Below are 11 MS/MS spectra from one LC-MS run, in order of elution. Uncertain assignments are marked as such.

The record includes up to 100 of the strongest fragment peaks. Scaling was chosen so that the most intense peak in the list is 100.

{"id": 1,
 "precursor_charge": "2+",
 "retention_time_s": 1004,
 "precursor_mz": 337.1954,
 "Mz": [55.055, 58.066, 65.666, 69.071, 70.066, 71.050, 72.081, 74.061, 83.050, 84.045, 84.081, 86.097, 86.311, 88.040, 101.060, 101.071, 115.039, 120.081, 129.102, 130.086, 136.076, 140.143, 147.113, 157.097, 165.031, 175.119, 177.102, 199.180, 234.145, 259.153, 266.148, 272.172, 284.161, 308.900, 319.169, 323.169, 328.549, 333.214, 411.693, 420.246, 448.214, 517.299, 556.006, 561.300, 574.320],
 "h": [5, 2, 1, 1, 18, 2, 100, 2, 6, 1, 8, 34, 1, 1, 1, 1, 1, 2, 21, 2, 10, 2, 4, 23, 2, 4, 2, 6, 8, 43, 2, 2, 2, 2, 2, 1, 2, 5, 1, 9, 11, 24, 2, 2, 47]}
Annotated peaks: 147.113 = y1+ +K, 234.145 = y2+ +S, 333.214 = y3+ +V, 420.246 = y4+ +S, 517.299 = y5+ +P, 259.153 = y5++, 574.320 = y6+ +G, 157.097 = b2+ +VG, 130.086 = y1-NH3+, 323.169 = b4-H2O+, 129.102 = a2+, 266.148 = internal PSV-H2O, 284.161 = internal PSV, 70.066 = Imm-P, 72.081 = Imm-V, 84.081 = Imm-K-NH3
Top hit: VGPSVSK
P(correct): 0.99
Theoretical neutral mass: 672.3806 Da
Precursor error: -6.5 ppm
Organism: Homo sapiens
Termini: one end was not made by the enzyme
Order not shown by the fragments: none

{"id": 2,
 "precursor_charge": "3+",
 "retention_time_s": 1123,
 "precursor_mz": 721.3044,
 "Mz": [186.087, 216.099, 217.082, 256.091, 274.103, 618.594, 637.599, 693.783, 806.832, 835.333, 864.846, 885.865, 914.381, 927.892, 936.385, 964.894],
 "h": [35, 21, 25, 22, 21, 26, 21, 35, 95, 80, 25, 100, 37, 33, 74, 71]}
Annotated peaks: 693.783 = b12++, 806.832 = b14++ +PE, 835.333 = b15++ +G, 885.865 = b16++ +T, 936.385 = b17++ +T, 964.894 = b18++ +G, 216.099 = y2-H2O+, 217.082 = y2-NH3+, 274.103 = y3-NH3+, 186.087 = internal GQ
Top hit: C[Carbamidomethyl]DNC[Carbamidomethyl]RRPGGEPSPEGTTGQS
P(correct): 0.90
Theoretical neutral mass: 2160.8913 Da
Precursor error: +0.0 ppm
Organism: Homo sapiens
Termini: one end was not made by the enzyme
Order not shown by the fragments: C1-S12, P13-E14, Q19-S20

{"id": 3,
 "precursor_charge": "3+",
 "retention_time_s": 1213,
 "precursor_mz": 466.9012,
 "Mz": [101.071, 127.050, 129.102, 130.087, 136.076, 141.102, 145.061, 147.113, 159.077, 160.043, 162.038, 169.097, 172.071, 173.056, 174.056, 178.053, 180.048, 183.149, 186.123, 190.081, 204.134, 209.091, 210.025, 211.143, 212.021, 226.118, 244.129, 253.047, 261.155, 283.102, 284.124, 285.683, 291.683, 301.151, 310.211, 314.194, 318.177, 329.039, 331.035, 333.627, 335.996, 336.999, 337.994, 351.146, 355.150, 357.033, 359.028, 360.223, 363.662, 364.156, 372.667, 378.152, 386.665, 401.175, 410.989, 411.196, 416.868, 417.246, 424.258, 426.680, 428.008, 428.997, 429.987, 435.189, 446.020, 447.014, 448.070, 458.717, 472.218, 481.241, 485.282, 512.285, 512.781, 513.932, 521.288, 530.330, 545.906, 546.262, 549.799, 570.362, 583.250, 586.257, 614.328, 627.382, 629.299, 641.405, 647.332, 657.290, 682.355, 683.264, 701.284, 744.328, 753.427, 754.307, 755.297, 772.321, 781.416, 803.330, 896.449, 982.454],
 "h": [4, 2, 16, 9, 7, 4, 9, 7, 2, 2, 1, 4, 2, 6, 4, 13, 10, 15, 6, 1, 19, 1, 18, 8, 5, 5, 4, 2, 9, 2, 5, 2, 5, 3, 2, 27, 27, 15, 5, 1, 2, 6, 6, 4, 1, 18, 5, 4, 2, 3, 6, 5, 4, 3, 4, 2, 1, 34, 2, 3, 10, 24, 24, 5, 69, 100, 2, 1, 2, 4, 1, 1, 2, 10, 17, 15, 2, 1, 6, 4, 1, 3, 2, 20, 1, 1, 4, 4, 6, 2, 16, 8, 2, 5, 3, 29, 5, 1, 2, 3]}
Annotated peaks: no assignments
Top hit: unidentified

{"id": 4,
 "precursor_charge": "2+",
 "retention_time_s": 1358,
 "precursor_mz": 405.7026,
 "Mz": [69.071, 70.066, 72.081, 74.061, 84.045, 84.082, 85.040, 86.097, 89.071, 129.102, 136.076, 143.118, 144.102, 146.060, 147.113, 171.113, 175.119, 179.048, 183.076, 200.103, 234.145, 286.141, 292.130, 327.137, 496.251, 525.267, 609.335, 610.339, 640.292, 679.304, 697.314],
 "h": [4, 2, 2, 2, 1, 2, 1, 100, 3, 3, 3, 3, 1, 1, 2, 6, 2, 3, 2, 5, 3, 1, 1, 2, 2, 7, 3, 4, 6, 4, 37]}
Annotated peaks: 147.113 = y1+ +K, 234.145 = y2+ +S, 525.267 = y4+ +TW[Trp->Kynurenin], 640.292 = y5+ +D, 697.314 = y6+ +G, 171.113 = b2+ +IG, 286.141 = b3+ +D, 129.102 = y1-H2O+, 679.304 = y6-H2O+, 143.118 = a2+, 292.130 = internal TW[Trp->Kynurenin], 74.061 = Imm-T, 84.082 = Imm-K-NH3, 86.097 = Imm-L/I
Top hit: IGDTW[Trp->Kynurenin]SK
P(correct): 0.90
Theoretical neutral mass: 809.3919 Da
Precursor error: -1.6 ppm
Organism: Homo sapiens
Order not shown by the fragments: T4-W5

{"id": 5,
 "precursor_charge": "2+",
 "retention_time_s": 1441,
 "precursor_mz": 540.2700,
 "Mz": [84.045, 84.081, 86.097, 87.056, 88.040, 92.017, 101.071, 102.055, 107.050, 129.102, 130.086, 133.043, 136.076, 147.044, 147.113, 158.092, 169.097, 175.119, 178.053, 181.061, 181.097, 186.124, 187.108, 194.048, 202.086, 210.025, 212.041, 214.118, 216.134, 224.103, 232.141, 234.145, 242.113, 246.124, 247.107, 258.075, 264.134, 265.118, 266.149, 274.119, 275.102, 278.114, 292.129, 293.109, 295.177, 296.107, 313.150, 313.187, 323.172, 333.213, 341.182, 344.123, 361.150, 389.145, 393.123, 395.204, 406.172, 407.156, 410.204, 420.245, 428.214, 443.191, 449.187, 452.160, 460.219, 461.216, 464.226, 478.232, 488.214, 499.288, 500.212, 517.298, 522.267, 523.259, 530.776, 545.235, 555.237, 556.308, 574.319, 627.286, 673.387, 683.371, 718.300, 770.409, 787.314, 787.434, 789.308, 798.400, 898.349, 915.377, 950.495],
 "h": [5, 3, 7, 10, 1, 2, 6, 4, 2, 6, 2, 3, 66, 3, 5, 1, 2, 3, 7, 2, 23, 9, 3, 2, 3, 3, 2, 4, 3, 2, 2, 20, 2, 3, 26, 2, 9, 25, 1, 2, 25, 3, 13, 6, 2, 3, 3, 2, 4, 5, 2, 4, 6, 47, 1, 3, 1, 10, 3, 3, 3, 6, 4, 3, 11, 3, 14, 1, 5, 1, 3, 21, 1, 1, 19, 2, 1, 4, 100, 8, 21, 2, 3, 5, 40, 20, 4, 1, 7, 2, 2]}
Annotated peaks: 147.113 = y1+ +K, 234.145 = y2+ +S, 333.213 = y3+ +V, 420.245 = y4+ +S, 517.298 = y5+ +P, 574.319 = y6+ +G, 673.387 = y7+ +V, 787.434 = y8+ +N, 950.495 = y9+ +Y, 407.156 = b3+ +Q[Deamidated]YN, 129.102 = y1-H2O+, 130.086 = y1-NH3+, 216.134 = y2-H2O+, 499.288 = y5-H2O+, 556.308 = y6-H2O+, 770.409 = y8-NH3+, 275.102 = b2-H2O+, 389.145 = b3-H2O+, 488.214 = b4-H2O+, 545.235 = b5-H2O+, 102.055 = a1+, 265.118 = a2+, 169.097 = internal SV-H2O, 186.124 = internal NV-CO, 187.108 = internal SV, 214.118 = internal NV, 224.103 = internal GPS-H2O, 242.113 = internal GPS, 278.114 = internal YN, 341.182 = internal VGPS, 84.081 = Imm-K-NH3, 87.056 = Imm-N, 136.076 = Imm-Y
Top hit: Q[Deamidated]YNVGPSVSK
P(correct): 0.95
Theoretical neutral mass: 1078.5295 Da
Precursor error: -3.7 ppm
Organism: Homo sapiens
Order not shown by the fragments: none

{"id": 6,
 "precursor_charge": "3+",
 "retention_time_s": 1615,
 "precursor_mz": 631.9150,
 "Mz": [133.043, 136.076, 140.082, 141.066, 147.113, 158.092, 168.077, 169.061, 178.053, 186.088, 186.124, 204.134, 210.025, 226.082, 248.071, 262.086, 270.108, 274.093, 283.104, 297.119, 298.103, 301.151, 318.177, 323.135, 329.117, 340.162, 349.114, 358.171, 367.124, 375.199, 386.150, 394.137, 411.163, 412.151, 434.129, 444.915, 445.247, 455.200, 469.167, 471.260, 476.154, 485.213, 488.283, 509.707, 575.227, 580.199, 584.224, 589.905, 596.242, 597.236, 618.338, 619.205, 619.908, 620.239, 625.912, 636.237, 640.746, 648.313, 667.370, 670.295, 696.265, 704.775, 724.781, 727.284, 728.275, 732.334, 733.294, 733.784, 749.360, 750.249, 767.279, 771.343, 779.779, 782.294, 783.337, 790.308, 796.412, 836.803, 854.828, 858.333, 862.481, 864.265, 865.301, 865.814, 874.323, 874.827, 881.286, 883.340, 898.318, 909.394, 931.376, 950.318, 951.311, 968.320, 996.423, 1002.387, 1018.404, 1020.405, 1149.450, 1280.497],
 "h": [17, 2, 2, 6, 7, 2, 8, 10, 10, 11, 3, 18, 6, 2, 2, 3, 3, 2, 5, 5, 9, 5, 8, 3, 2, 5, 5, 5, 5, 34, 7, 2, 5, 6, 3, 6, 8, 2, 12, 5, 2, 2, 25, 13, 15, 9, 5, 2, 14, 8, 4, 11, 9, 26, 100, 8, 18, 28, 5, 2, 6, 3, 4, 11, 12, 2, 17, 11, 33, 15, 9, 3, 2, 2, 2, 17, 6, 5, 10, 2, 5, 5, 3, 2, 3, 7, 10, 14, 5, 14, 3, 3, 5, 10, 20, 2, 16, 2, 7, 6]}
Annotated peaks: no assignments
Top hit: no reliable match

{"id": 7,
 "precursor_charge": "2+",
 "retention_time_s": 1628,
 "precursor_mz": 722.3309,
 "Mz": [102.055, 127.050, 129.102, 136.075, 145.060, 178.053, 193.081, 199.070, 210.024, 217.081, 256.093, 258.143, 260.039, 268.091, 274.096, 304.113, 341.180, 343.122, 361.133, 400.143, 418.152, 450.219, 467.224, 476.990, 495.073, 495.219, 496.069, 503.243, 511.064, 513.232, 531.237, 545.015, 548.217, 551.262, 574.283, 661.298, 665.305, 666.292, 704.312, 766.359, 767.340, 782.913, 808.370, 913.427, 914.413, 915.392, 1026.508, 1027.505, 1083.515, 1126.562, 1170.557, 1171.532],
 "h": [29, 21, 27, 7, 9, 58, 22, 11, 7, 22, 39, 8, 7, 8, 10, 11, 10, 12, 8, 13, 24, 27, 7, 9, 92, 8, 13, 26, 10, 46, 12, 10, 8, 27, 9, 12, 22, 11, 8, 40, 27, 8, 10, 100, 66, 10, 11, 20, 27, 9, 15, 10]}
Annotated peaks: 193.081 = y2+ +SS, 450.219 = y4+ +KE, 551.262 = y5+ +T, 665.305 = y6+ +N, 766.359 = y7+ +T, 913.427 = y8+ +F, 1026.508 = y9+ +I, 1083.515 = y10+ +G, 1170.557 = y11+ +S, 145.060 = b2+ +GS, 361.133 = b4+ +ES, 418.152 = b5+ +G, 531.237 = b6+ +I, 304.113 = y3-H2O+, 127.050 = b2-H2O+, 256.093 = b3-H2O+, 343.122 = b4-H2O+, 400.143 = b5-H2O+, 513.232 = b6-H2O+, 661.298 = b13-NH3++, 503.243 = a6+, 199.070 = internal SE-H2O, 217.081 = internal SE, 258.143 = internal KE, 102.055 = Imm-E
Top hit: GSESGIFTNTKESS
P(correct): 0.99
Theoretical neutral mass: 1442.6525 Da
Precursor error: -3.6 ppm
Organism: Homo sapiens
Termini: one end was not made by the enzyme
Order not shown by the fragments: G1-S2, K11-E12

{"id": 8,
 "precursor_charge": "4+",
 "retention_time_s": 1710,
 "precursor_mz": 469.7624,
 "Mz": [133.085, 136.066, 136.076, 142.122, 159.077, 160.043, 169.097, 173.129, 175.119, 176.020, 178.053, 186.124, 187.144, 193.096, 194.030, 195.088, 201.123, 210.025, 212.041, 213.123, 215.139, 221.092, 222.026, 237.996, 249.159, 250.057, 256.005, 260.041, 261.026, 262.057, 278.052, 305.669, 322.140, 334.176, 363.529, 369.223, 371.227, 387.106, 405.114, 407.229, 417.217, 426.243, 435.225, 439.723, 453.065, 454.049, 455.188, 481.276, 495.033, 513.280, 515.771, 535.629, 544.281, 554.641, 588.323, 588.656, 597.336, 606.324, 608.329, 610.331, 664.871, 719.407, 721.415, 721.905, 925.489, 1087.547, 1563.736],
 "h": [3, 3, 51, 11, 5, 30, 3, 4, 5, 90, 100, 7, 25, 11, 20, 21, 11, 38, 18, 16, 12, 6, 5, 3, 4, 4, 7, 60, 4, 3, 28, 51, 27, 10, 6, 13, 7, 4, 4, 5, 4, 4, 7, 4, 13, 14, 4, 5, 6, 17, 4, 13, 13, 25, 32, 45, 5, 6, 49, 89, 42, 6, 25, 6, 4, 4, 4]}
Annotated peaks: 175.119 = y1+ +R, 369.223 = y3+ +PP, 513.280 = y5+ +GS, 610.331 = y6+ +P, 305.669 = y6++, 1087.547 = y9+ +YEK[Carbamidomethyl], 544.281 = y9++, 608.329 = y10++ +K, 664.871 = y11++ +I, 721.415 = y12++ +I, 481.276 = y12+++, 554.641 = y14+++ +GY, 588.323 = y15+++ +T, 215.139 = b2+ +IT, 435.225 = b4+ +GY, 535.629 = b14+++, 417.217 = b4-H2O+, 187.144 = a2+, 407.229 = a4+, 159.077 = internal TG, 193.096 = internal GY-CO, 221.092 = internal GY, 322.140 = internal TGY, 334.176 = internal GYI, 606.324 = internal KYEK[Carbamidomethyl], 136.076 = Imm-Y, 588.656 = y15+++ iso1
Top hit: ITGYIIKYEK[Carbamidomethyl]PGSPPR
P(correct): 0.45
Next best: ITGYIIKYE[Carbamidomethyl]KPGSPPR (0.30); anything else (0.25)
Same sequence; the site is what is uncertain.

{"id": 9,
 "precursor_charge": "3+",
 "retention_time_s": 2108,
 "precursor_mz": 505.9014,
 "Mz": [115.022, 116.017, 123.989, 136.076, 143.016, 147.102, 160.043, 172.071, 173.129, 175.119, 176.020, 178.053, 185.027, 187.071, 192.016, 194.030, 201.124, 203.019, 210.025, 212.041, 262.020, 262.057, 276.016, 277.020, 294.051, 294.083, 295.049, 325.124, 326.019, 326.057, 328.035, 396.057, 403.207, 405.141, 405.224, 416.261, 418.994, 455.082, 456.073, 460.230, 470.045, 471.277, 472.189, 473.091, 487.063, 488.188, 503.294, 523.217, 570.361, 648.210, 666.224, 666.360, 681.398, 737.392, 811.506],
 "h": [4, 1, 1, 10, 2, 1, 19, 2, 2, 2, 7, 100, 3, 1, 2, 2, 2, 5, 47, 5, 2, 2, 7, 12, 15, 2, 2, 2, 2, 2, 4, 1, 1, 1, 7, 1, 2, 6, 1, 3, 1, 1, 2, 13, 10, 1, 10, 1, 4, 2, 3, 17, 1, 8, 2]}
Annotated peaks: 175.119 = y1+ +R, 416.261 = y3+ +QL, 503.294 = y4+ +S, 666.360 = y5+ +Y, 737.392 = y6+ +A, 187.071 = b2+ +GE, 405.141 = b3+ +W[Dioxidation], 666.224 = b5+ +TC[Carbamidomethyl], 648.210 = b5-H2O+, 136.076 = Imm-Y
Top hit: GEW[Dioxidation]TC[Carbamidomethyl]IAYSQLR
P(correct): 0.40
Next best: anything else (0.60)

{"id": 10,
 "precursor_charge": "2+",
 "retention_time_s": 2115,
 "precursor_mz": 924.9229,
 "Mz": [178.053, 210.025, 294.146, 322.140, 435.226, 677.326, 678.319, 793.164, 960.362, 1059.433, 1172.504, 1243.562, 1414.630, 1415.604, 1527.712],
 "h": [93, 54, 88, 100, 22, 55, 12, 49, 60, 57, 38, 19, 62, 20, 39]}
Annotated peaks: 960.362 = y8+, 1059.433 = y9+ +V, 1172.504 = y10+ +L, 1243.562 = y11+ +A, 1414.630 = y13+ +GN, 1527.712 = y14+ +L, 322.140 = b2+ +[Carbamidomethyl]-TY, 435.226 = b3+ +L, 677.326 = b6+ +GNA, 294.146 = a2+
Top hit: [Carbamidomethyl]-TYLGNALVC[Carbamidomethyl]TC[Carbamidomethyl]YGGSR
P(correct): 0.35
Next best: anything else (0.65)

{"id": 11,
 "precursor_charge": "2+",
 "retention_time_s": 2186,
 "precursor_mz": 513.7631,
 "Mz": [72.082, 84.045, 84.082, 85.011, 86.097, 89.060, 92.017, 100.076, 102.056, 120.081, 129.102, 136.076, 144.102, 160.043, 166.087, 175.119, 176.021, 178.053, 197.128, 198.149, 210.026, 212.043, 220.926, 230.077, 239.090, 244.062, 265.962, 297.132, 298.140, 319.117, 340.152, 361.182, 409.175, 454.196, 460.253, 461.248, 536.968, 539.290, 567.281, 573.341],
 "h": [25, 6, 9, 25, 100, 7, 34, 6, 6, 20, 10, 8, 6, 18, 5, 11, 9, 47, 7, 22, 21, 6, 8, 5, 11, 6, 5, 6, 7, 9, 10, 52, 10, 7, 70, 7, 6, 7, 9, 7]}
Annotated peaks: 175.119 = y1+ +R, 361.182 = y3+ +GE, 460.253 = y4+ +V, 573.341 = y5+ +I, 454.196 = b4+, 567.281 = b5+ +I, 340.152 = b3-NH3+, 72.082 = Imm-V, 84.045 = Imm-E-H2O, 86.097 = Imm-L/I, 102.056 = Imm-E
Top hit: QLDN[Ammonia-loss]IVGER
P(correct): 0.30
Next best: Q[Ammonia-loss]LDNIVGER (0.20); anything else (0.50)
Same sequence; the site is what is uncertain.

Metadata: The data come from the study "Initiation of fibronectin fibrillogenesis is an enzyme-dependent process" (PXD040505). Sampled organism(s): Homo sapiens. The protein sample was treated with trypsin for digestion. Fragmentation: HCD.